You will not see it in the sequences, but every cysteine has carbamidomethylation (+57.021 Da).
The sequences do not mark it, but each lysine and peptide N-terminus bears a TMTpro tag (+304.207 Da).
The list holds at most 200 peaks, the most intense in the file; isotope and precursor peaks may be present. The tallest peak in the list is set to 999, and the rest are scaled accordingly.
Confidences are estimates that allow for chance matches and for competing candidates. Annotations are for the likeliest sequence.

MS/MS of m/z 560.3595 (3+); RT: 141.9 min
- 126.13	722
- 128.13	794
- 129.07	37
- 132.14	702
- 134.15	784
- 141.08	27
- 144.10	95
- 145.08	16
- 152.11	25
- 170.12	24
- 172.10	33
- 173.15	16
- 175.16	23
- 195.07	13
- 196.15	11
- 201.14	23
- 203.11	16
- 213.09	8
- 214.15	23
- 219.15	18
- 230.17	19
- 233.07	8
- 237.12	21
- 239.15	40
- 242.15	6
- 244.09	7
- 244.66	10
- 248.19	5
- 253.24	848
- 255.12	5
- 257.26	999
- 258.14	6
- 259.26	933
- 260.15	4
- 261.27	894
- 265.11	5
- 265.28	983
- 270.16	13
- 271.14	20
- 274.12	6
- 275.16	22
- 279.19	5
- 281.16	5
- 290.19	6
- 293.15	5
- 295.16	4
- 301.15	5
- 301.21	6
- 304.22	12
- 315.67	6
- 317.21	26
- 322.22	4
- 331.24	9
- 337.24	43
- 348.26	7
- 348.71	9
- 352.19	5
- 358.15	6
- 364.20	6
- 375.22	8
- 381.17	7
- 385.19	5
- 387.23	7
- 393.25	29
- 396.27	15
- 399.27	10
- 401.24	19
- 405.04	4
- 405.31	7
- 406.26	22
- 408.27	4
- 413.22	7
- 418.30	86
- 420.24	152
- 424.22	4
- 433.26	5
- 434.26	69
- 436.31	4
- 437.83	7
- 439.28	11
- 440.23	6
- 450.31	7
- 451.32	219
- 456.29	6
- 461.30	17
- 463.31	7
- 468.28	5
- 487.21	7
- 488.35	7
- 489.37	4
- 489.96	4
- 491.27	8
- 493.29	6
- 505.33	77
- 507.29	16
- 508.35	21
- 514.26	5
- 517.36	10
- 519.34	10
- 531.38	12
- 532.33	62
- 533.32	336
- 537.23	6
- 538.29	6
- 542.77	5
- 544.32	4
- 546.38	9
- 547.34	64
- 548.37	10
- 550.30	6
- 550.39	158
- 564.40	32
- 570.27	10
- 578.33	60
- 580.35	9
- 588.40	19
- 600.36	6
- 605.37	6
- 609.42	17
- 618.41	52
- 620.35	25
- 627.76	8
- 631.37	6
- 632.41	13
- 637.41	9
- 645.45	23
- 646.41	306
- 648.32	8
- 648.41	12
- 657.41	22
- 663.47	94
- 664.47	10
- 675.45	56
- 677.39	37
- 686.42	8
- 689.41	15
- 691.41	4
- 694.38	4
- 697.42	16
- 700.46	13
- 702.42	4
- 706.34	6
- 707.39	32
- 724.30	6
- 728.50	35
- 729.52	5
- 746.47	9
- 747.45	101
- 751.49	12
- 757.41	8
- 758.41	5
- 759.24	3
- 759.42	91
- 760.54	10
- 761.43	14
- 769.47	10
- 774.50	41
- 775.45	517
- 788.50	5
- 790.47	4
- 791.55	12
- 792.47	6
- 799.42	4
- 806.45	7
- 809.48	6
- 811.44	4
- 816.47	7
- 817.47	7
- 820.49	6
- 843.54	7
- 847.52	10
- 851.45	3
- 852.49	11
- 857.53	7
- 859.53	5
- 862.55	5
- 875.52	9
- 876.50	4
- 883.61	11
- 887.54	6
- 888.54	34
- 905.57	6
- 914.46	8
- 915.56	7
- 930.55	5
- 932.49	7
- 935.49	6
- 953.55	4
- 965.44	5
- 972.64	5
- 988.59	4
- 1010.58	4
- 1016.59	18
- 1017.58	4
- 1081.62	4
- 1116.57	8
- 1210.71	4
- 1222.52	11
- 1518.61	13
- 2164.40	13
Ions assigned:
451.32  y1
550.39  y2
663.47  y3
396.27  y4^2
420.24  b1
533.32  b2
646.41  b3
775.45  b4
888.54  b5
1016.59  b6
774.50  y4-NH3
505.33  a2
618.41  a3
747.45  a4
126.13  reporter ion
128.13  reporter ion
132.14  reporter ion
134.15  reporter ion
Call: DLLEIQIVK
Confidence: near certain
Calculated monoisotopic mass: 1678.0526 Da
Precursor mass error: +2.4 ppm
Bond coverage: 8 of 8
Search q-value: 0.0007

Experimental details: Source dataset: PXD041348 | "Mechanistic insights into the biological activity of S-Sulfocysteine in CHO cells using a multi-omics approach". Sample: Cricetulus griseus. Experimental condition: run type: fraction series; strain: CHO-K1 GS; material: cells; extract: tryptic peptides, high pH reversed-phase fraction; fraction: fraction 3. Digestion enzyme: trypsin. The experiment used timsTOF Pro as its mass spectrometer.